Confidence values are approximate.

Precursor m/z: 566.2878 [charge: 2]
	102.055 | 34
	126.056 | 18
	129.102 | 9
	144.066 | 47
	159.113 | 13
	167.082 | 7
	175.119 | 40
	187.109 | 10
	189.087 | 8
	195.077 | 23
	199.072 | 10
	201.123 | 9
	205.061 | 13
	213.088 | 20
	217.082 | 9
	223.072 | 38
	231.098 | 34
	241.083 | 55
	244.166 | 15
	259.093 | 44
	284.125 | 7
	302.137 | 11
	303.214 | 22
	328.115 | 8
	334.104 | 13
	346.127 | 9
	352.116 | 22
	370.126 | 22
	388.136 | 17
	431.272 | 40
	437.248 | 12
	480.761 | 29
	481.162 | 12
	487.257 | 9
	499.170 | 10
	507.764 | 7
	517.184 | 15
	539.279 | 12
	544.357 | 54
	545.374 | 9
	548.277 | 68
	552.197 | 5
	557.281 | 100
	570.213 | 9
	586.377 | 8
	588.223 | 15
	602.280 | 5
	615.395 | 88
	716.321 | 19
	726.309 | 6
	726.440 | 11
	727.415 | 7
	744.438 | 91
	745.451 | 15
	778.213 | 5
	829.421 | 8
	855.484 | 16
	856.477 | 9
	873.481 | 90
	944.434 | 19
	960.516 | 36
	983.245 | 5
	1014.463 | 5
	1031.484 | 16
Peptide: [+42.0106]-ESEEALQKR, near certain, 99%
Mods: acetylation on the N-terminus; Molecular formula: C46H78N14O19; Precursor error: +3.8 ppm; Bonds covered: 8 of 8; Source protein: Ribosome-binding protein 1 (RRBP1, Q9P2E9); Residues: 875-883; Organism: Homo sapiens; Observed mass: 1130.561 Da; Order not fixed by the main ion series: none
Labelled peaks: precursor-H2O 2+ 557.28, y(6) 744.44, y(7) 873.48, y(5) 615.40, b(2)-H2O 241.08, y(4) 544.36, a(1) 144.07, b(2) 259.09, y(3) 431.27, y(1) 175.12, y(8) 960.52, immonium E 102.06, a(2) 231.10, y(8) 2+ 480.76, y(2) 303.21, b(3)-H2O 370.13, b(3) 388.14, b(4) 517.18, b(5) 588.22, y(7) 2+ 437.25, b(4)-H2O 499.17, int(SE-H2O) 199.07, int(SEE) 346.13, b(5)-H2O 570.21, int(SE) 217.08, int(SE-CO) 189.09, int(SEE-H2O) 328.12, y(6)-NH3 727.42

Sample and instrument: Source organism: Homo sapiens. The sample was digested using trypsin. Ion dissociation was performed by HCD.